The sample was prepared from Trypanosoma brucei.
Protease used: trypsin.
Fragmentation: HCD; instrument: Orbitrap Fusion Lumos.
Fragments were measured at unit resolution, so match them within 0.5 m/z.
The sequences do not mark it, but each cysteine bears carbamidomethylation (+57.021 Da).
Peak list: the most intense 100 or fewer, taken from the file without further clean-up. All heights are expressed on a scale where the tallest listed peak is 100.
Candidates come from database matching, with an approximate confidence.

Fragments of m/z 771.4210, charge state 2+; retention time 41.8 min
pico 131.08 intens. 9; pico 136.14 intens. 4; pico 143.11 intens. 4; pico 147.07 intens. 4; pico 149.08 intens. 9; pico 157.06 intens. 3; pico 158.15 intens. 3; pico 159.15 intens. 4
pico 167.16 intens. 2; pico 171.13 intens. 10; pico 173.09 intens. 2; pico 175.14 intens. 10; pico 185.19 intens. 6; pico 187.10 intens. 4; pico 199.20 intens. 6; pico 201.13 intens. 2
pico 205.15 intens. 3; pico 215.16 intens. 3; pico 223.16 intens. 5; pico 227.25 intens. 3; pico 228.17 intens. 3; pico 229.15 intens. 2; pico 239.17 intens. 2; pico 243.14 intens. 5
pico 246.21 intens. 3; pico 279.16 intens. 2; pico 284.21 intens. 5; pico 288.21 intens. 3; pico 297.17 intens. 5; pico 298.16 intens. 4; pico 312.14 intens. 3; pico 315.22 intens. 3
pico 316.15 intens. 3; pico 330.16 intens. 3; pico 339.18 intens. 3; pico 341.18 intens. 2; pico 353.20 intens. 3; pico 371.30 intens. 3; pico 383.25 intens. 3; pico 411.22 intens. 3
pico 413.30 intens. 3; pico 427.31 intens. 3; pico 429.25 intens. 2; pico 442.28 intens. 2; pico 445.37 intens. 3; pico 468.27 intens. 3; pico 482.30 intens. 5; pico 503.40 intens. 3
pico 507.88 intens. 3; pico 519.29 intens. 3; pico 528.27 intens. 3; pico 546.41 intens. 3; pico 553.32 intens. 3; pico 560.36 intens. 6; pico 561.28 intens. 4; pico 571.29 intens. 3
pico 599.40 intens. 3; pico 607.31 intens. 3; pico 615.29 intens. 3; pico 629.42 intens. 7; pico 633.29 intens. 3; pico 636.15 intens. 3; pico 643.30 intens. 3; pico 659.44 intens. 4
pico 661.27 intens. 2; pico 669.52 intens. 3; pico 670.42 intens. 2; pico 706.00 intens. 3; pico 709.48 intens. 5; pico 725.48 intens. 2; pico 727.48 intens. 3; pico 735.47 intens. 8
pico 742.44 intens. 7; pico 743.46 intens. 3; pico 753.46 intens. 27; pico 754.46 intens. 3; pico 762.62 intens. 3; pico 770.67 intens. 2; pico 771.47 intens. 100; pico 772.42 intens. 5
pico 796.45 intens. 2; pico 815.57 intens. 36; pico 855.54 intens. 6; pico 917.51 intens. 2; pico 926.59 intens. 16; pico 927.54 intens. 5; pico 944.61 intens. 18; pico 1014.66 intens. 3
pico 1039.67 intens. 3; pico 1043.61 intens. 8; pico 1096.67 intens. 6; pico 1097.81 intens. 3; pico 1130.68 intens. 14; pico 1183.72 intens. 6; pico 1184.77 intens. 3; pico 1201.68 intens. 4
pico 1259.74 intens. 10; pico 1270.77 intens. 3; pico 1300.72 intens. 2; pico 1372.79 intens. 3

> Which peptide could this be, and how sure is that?
IGTSSGIAIITHTDR
Confidence in the match: very high, 99%
Lower-ranked matches: none close

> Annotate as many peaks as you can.
143.11 is a2; 171.13 is b2; 175.14 is y1; 341.18 is b4-H2O; 429.25 is b5-NH3; 503.40 is b6; 528.27 is y4; 629.42 is y5; 659.44 is a8; 669.52 is b8-H2O; 725.48 is y6-NH3; 742.44 is y6; 743.46 is y6 13C; 762.62 is precursor-H2O++; 855.54 is y7; 926.59 is y8; 927.54 is y8 13C; 1014.66 is b11; 1039.67 is y9; 1096.67 is y10; 1097.81 is y10 13C; 1183.72 is y11; 1184.77 is y11 13C; 1270.77 is y12

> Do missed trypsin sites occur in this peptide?
There are none.

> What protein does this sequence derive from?
deoxyribose-phosphate aldolase (Tb07.10C21.320, Q582I3), residues 261 to 275.

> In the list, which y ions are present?
y1, y4, y5, y6, y7, y8, y9, y10, y11 and y12.